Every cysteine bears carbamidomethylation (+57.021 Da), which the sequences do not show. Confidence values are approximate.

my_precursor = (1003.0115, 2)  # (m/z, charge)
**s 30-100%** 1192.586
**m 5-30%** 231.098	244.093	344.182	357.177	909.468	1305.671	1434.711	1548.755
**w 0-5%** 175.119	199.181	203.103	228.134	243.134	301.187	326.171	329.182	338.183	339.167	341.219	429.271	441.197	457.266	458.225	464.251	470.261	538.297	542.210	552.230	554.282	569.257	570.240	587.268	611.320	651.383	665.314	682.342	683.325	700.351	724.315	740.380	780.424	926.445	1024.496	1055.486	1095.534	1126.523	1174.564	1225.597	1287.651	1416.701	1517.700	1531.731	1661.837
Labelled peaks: 175.119 -> y1, 203.103 -> a2, 228.134 -> int IN, 231.098 -> b2, 243.134 -> int EL, 326.171 -> b3-H2O, 338.183 -> y2, 341.219 -> int LIN, 344.182 -> b3, 429.271 -> a4, 457.266 -> b4, 470.261 -> int ELIN, 538.297 -> y4, 542.210 -> int PADEE, 554.282 -> b5-NH3, 651.383 -> y5, 682.342 -> b6-H2O, 683.325 -> b6-NH3, 700.351 -> b6, 780.424 -> y6, 909.468 -> y7, 1024.496 -> y8, 1095.534 -> y9, 1174.564 -> y10-H2O, 1192.586 -> y10, 1225.597 -> b11, 1287.651 -> y11-H2O, 1305.671 -> y11, 1416.701 -> y12-H2O, 1434.711 -> y12, 1531.731 -> y13-NH3, 1548.755 -> y13, 1661.837 -> y14
Leading candidate: TELINELPADEEISIYR, probability 99%
Modifications: none
Elemental formula: C88H141N21O32
Calculated mass: 2004.0052 Da
Intensity explained: 85%
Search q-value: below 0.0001
Source protein: Threonine--tRNA ligase (thrS, A0A0B7GZ01)
Order not shown by the fragments: T1-E2, S14-I15
Looks chimeric with: DAGLEYEVAEGEGAFYGPK (2+, m/z 1001.46): 244.093 -> b3, 301.187 -> y3, 357.177 -> b4, 464.251 -> y4, 611.320 -> y5

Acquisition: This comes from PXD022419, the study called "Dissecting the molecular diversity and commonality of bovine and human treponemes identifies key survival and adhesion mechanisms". Sample conditions: organism: Treponema phagedenis; material: cell pellet. The proteins had been digested by trypsin. Source instrument: Q Exactive.